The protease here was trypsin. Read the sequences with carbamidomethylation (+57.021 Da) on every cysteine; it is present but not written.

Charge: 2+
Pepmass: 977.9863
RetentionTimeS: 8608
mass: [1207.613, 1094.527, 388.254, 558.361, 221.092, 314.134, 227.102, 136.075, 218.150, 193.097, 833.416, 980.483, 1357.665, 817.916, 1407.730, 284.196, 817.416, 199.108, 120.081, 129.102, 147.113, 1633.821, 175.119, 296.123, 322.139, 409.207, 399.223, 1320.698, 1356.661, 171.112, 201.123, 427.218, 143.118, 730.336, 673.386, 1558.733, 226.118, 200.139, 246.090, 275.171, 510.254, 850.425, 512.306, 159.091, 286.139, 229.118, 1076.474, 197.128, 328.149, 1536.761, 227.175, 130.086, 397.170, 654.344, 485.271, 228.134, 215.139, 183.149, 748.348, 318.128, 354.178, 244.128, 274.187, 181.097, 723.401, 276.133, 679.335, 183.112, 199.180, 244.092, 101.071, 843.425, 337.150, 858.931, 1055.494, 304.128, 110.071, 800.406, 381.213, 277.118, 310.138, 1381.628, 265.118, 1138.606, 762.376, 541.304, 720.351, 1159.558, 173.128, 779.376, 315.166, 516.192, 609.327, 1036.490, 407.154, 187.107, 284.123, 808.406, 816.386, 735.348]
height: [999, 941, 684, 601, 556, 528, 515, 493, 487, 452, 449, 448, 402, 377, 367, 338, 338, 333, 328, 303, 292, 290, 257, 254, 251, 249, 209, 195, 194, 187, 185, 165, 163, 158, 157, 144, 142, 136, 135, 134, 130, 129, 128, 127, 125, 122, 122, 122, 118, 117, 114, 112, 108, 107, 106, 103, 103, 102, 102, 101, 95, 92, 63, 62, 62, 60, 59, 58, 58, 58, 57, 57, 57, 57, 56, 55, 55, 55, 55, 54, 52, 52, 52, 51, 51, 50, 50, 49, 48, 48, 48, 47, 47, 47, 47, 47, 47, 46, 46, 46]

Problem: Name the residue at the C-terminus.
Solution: Lysine, i.e. K.

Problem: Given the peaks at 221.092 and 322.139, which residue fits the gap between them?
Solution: The interval measures 101.047 and matches threonine (T), residue mass 101.048.

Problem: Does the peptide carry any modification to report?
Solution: No modifications to list.

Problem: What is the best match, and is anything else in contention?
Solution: {"GYTPESILNFCDGIGIAK": "99%"}

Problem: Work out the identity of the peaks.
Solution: imm. F (120.081) | y1-H2O (129.102) | y1-NH3 (130.086) | imm. Y (136.075) | int. GI-CO (143.118) | y1 (147.113) | int. GI (171.112) | int. TP-H2O (181.097) | a2 (193.097) | int. TP (199.108) | int. IL-CO (199.180) | y2-H2O (200.139) | y2-NH3 (201.123) | y2 (218.150) | b2 (221.092) | int. PE (227.102) | int. IL (227.175) | int. LN (228.134) | int. YT (265.118) | int. IGI (284.196) | int. DGI (286.139) | int. PES-H2O (296.123) | b3-H2O (304.128) | int. TPE-H2O (310.138) | int. PES (314.134) | b3 (322.139) | int. TPE (328.149) | y4 (388.254) | int. PESI (427.218) | y6 (558.361) | int. PESILN (654.344) | y7 (673.386) | a7 (720.351) | b7-H2O (730.336) | b7 (748.348) | y15-H2O 2+ (808.406) | y8-NH3 (816.386) | y15 2+ (817.416) | y15 2+ 13C (817.916) | y8 (833.416) | b8-H2O (843.425) | y16-H2O 2+ (858.931) | y9 (980.483) | y10 (1094.527) | y11 (1207.613) | y12 (1320.698) | y13 (1407.730) | y14 (1536.761) | y15 (1633.821)

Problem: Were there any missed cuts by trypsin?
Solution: None present.

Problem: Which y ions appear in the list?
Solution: y1, y2, y4, y6, y7, y8, y9, y10, y11, y12, y13, y14 and y15.

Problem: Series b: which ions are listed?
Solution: b2, b3 and b7.

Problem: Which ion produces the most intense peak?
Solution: That's y11 at m/z 1207.613, in other words the last 11 residues (LNFCDGIGIAK), charge 1+.